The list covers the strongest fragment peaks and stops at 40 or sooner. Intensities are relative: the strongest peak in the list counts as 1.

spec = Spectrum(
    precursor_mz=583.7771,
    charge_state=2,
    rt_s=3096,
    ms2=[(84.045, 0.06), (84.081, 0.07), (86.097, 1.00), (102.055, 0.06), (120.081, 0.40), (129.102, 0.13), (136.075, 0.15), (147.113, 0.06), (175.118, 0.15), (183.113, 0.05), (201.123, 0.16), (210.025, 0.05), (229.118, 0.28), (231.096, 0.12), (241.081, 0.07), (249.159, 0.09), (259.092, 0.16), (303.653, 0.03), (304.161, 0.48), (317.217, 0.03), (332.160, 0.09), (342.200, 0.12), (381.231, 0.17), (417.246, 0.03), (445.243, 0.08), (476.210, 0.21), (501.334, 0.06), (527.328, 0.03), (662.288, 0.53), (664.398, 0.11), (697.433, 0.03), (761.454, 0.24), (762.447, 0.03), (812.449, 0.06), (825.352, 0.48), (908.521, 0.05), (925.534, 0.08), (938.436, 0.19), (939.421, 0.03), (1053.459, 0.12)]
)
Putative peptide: LDIYWGDER
ID confidence: 0.99
PTMs: none; Calculated mass: 1165.5404 Da; Error: -0.6 ppm; Share of listed intensity explained: 63%; Backbone bonds with an ion: 7 of 8; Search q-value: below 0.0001; Protein: 6-phosphogluconolactonase (pgl, A0A9R0U877); Residues: 68-76; Taxon: Amycolatopsis mediterranei; Observed mass: 1165.540 Da; Order not shown by the fragments: G6-D7
Ions assigned: 84.045 -> Imm-E-18; 86.097 -> Imm-L/I; 102.055 -> Imm-E; 136.075 -> Imm-Y; 175.118 -> y(1); 201.123 -> a(2); 229.118 -> b(2); 304.161 -> y(2); 342.200 -> b(3); 476.210 -> y(4); 662.288 -> y(5); 825.352 -> y(6); 938.436 -> y(7); 1053.459 -> y(8)
Probably co-isolated: EEFPYAIVAK [z=2] - 147.113 -> y(1); 259.092 -> b(2); 317.217 -> y(3); 664.398 -> y(6); 761.454 -> y(7); 908.521 -> y(8)

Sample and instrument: Organism: Amycolatopsis mediterranei S699. Sample conditions: material: cells. enzyme=trypsin. MS/MS acquired on Q Exactive.